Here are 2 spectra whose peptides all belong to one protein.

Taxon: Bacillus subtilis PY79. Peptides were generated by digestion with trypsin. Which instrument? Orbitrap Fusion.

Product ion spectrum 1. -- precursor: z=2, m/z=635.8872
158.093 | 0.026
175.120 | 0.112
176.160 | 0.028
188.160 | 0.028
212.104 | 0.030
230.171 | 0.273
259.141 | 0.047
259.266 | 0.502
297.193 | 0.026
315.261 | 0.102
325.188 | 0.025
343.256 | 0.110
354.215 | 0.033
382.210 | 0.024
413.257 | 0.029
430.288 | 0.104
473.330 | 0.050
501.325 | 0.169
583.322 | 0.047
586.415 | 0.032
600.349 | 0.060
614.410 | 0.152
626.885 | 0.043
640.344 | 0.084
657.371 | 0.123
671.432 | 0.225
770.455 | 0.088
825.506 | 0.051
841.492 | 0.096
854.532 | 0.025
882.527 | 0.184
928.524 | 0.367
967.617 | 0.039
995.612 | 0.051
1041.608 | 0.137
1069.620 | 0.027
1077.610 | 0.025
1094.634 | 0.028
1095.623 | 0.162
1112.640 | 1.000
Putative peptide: (+229.16)-LSALGPGGLTR
Posterior probability: 99%
Alternatives: n/a
Peaks accounted for: y1 +R (175.12), y6 (600.35), y7 +G (657.37), y8 +L (770.46), y9 +A (841.49), y10 +S (928.52), b1 +(+229.16)-L (343.26), b2 +S (430.29), b3 +A (501.33), b4 +L (614.41), b5 +G (671.43), b7 +PG (825.51), b8 +G (882.53), b9 +L (995.61), y1-NH3 (158.09), y2-NH3 (259.14), y6-NH3 (583.32), y7-NH3 (640.34), a1 (315.26), a3 (473.33), a4 (586.42), a8 (854.53), a9 (967.62), p-H2O++ (626.89), int. GPG (212.10), int. LGPG (325.19), intact tag (230.17)

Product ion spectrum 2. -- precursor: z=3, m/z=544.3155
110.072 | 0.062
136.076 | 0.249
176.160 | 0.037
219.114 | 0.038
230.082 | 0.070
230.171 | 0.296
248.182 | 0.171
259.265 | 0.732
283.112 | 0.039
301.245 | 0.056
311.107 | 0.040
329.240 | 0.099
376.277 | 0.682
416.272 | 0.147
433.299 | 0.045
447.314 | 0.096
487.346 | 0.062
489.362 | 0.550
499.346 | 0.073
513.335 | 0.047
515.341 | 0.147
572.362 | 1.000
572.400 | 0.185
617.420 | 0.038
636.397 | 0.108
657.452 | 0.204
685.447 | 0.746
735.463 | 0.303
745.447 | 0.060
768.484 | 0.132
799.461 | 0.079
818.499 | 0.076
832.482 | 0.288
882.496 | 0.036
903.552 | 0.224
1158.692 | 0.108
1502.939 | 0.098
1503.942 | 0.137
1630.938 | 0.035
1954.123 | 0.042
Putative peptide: (+229.16)-VSVGIM(+15.99)YM(+15.99)IK(+229.16)
Posterior probability: 99%
Alternatives: n/a
Peaks accounted for: y1 +K(+229.16) (376.28), y2 +I (489.36), y3 +M(+15.99) (636.40), y4 +Y (799.46), b1 +(+229.16)-V (329.24), b2 +S (416.27), b3 +V (515.34), b4 +G (572.36), b5 +I (685.45), b6 +M(+15.99) (832.48), y3-CH4SO (572.40), y4-CH4SO (735.46), y5-CH4SO (882.50), b6-CH4SO (768.48), a1 (301.25), a3 (487.35), a5 (657.45), p (1630.94), int. M(+15.99)Y-CO (283.11), int. M(+15.99)Y (311.11), Imm-Y (136.08), intact tag (230.17)

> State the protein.
DNA-directed RNA polymerase subunit beta (rpoB, P37870).

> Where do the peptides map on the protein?
LSALGPGGLTR (486-496), VSVGIMYMIK (1030-1039).

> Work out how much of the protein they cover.
Covered residues: 21/1193 (2%).